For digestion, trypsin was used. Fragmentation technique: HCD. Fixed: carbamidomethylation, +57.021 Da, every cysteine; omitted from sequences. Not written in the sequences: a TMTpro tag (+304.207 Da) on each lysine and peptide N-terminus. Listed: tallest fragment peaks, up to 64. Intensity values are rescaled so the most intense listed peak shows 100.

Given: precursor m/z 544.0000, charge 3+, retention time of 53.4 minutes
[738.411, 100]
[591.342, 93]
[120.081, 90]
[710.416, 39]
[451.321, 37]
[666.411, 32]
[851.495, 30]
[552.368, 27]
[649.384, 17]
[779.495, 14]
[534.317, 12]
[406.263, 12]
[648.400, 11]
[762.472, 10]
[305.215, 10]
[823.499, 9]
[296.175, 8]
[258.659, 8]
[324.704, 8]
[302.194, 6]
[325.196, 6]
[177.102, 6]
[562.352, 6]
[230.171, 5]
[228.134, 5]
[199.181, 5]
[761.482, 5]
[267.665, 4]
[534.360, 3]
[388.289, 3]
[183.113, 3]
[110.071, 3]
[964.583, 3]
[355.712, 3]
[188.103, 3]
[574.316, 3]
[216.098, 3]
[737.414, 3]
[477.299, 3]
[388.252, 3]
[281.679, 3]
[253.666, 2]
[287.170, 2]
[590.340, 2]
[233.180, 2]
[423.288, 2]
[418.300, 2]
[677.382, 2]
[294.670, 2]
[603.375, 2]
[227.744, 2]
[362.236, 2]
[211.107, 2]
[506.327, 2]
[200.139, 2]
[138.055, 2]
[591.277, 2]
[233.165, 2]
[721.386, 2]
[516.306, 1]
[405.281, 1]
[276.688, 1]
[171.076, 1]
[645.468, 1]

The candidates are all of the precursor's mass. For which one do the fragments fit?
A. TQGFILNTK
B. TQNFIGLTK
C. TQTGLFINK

Answer: A
Matched b and y ions per candidate: 11 for A, 5 for B and 3 for C.

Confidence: near certain, 99%
Peak annotations:
m/z 451.32: y1
m/z 552.37: y2
m/z 276.69: y2++
m/z 666.41: y3
m/z 779.50: y4
m/z 406.26: b1
m/z 534.32: b2
m/z 591.34: b3
m/z 738.41: b4
m/z 851.50: b5
m/z 964.58: b6
m/z 534.36: y2-H2O
m/z 648.40: y3-H2O
m/z 649.38: y3-NH3
m/z 324.70: y3-H2O++
m/z 325.20: y3-NH3++
m/z 761.48: y4-H2O
m/z 762.47: y4-NH3
m/z 516.31: b2-H2O
m/z 574.32: b3-NH3
m/z 721.39: b4-NH3
m/z 506.33: a2
m/z 710.42: a4
m/z 823.50: a5
m/z 188.10: int. NT-CO
m/z 200.14: int. LN-CO
m/z 216.10: int. NT
m/z 228.13: int. LN
m/z 120.08: immonium F
m/z 305.22: whole tag